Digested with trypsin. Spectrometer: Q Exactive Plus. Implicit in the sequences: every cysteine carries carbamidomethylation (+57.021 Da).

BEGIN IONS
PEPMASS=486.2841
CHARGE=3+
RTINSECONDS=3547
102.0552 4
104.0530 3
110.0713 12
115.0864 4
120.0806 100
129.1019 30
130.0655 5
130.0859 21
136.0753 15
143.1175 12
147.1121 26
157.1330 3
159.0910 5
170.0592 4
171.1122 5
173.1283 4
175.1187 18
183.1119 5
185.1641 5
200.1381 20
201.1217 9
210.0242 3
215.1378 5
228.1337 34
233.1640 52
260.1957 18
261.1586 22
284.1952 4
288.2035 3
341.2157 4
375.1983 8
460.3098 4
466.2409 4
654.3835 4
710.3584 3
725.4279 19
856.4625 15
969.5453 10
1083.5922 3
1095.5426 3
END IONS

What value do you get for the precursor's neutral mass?
1455.830 Da, which is the difference m/z − 1.00728 multiplied by 3.

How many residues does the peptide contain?
It contains 13 residues.

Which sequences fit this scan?
LFINLMAGHSLLK 0.99

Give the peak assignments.
mz,ion
147.11,y1 +K
260.20,y2 +L
460.31,y4 +SL
654.38,y6 +GH
725.43,y7 +A
856.46,y8 +M
969.55,y9 +L
1083.59,y10 +N
261.16,b2 +LF
129.10,y1-H2O
130.09,y1-NH3
233.16,a2
173.13,internal SL-CO
183.11,internal SL-H2O
200.14,internal IN-CO
201.12,internal SL
228.13,internal IN
341.22,internal INL
375.20,internal FIN
104.05,imm M
110.07,imm H
120.08,imm F

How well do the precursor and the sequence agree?
The deviation from the calculated m/z of 486.2830 is +2.2 ppm.

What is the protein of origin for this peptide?
ATP synthase subunit a (atp6, A0A6G7IVM1), residues 185 to 197.

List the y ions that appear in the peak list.
y1, y2, y4, y6, y7, y8, y9 and y10.